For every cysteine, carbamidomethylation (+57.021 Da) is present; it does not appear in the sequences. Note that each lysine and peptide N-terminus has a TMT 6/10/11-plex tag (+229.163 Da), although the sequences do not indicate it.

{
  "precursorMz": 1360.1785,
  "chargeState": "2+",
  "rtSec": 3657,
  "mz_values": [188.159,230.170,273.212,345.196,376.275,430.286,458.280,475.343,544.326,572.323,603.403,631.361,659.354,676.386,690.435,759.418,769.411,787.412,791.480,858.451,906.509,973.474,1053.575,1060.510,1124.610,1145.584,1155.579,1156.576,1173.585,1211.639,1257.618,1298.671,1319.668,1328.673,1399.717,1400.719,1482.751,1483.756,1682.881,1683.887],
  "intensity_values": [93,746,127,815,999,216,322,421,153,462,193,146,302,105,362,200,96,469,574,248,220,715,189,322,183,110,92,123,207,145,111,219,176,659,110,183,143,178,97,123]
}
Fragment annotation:
  376.275 y1 +K
  475.343 y2 +V
  603.403 y3 +Q
  690.435 y4 +S
  791.480 y5 +T
  906.509 y6 +D
  1053.575 y7 +F
  1124.610 y8 +A
  1211.639 y9 +S
  1298.671 y10 +S
  1399.717 y11 +T
  345.196 b1 +D
  458.280 b2 +L
  572.323 b3 +N
  659.354 b4 +S
  787.412 b5 +Q
  858.451 b6 +A
  973.474 b7 +D
  1060.510 b8 +S
  1173.585 b9 +L
  1482.751 y12-CH4SO
  1682.881 y14-CH4SO
  1155.579 b9-H2O
  1156.576 b9-NH3
  430.286 a2
  544.326 a3
  631.361 a4
  759.418 a5
  230.170 whole tag
  1400.719 y11 isotope
  1483.756 y12-CH4SO isotope
  1683.887 y14-CH4SO isotope
Candidate: DLNSQADSLM[Oxidation]TSSAFDTSQVK (prob. 99%)
Modifications: oxidation on M10; Chemical formula: C108[13C]8H189N27[15N]2O43S; Calculated monoisotopic mass: 2718.3424 Da; Bond coverage: 20 of 20; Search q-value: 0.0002; Precursor neutral mass: 2718.342 Da; Residues whose order the peaks leave open: none

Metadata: Species in the dataset: Homo sapiens and Mus musculus. The study identifies ubiquitination substrates of the E3 ligase TRIM2 with ubiquitin-specific proximity labelling and TMT proteomics in transfected HEK293-T cells, maps TMEM106B ubiquitination sites and interactors, and profiles the full proteome of wild type versus TRIM2/TRIM3 double knockout mouse stem cell-derived neurons. Recorded for this sample: method: TMT isobaric labelling, high pH reversed-phase fractionation, nanoLC-MS/MS DDA; fraction: fraction 10. The sample was digested using trypsin. Fragmentation method: HCD.